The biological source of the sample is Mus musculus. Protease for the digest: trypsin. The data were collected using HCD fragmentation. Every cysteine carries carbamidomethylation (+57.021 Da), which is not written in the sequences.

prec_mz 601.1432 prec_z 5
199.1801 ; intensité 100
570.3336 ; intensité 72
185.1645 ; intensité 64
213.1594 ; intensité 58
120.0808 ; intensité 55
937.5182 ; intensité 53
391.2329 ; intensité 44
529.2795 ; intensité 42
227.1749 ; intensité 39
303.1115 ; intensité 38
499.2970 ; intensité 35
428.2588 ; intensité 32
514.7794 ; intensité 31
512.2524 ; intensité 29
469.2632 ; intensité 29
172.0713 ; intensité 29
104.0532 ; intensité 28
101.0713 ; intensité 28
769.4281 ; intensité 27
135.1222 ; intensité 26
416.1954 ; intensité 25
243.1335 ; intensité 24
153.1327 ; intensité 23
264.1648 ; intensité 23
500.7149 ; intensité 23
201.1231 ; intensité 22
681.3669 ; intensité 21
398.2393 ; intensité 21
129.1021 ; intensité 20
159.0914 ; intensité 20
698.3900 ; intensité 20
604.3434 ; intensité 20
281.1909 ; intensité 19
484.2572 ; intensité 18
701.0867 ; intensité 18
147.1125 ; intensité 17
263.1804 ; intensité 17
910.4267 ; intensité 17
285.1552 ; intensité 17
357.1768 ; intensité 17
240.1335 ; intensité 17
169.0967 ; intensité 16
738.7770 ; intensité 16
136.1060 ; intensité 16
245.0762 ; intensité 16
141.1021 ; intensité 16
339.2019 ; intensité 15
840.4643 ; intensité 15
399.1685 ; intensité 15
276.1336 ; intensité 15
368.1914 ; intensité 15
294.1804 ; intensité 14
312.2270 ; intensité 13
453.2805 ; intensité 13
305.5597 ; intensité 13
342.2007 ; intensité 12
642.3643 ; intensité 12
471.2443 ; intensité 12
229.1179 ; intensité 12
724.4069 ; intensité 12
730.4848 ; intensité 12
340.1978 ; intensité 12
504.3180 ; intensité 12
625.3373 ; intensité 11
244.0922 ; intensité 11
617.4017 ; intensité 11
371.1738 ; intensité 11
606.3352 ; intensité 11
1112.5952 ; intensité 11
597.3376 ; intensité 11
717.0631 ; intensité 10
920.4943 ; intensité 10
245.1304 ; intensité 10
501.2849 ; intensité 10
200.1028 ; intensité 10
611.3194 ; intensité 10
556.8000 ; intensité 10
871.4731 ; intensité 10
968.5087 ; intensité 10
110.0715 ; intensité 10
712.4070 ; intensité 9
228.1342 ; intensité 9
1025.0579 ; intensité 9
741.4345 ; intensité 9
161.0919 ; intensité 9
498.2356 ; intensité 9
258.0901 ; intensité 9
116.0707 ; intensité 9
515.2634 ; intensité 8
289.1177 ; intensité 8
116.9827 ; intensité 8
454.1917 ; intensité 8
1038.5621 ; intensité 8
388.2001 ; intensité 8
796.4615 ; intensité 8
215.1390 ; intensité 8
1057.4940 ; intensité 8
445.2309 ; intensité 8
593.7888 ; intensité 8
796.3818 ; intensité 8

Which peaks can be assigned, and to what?
199.1801: a2, 570.3336: y5, 185.1645: internal IV-CO, 213.1594: internal IV, 120.0808: immonium F, 937.5182: y9, 529.2795: b5, 227.1749: b2, 303.1115: internal GNM, 499.2970: y4, 428.2588: y3, 512.2524: b5-NH3, 469.2632: y9²⁺, 172.0713: internal GN, 104.0532: immonium M, 101.0713: immonium Q, 769.4281: y7, 135.1222: y1-H2O, 416.1954: internal LGNM, 153.1327: y1, 264.1648: y2-NH3, 681.3669: y6-NH3, 398.2393: b4, 698.3900: y6, 281.1909: y2, 263.1804: y2-H2O, 285.1552: internal LGN, 240.1335: internal PAA, 169.0967: internal PA, 136.1060: y1-NH3, 141.1021: internal PA-CO, 840.4643: y8, 276.1336: internal FQ, 368.1914: internal PAAQ, 312.2270: internal VIV, 642.3643: b6, 724.4069: b7-NH3, 625.3373: b6-NH3, 920.4943: y9-NH3, 245.1304: internal MI, 501.2849: a5, 200.1028: internal AQ, 871.4731: y16²⁺, 968.5087: y18²⁺, 110.0715: immonium H, 1025.0579: y19²⁺, 741.4345: b7, 1038.5621: y10, 445.2309: internal LGHH

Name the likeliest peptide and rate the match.
LLGNMIVIVLGHHLGK[+6.0201]DFTPAAQAAFQK[+6.0201]
Posterior probability: 99%

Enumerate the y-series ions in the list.
y1, y2, y3, y4, y5, y6, y7, y8, y9, y10, y16, y18 and y19.

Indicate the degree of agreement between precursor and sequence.
m/z (calc) = 601.1428; error = +0.7 ppm.

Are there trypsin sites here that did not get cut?
No site was missed.

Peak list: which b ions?
b2, b4, b5, b6 and b7.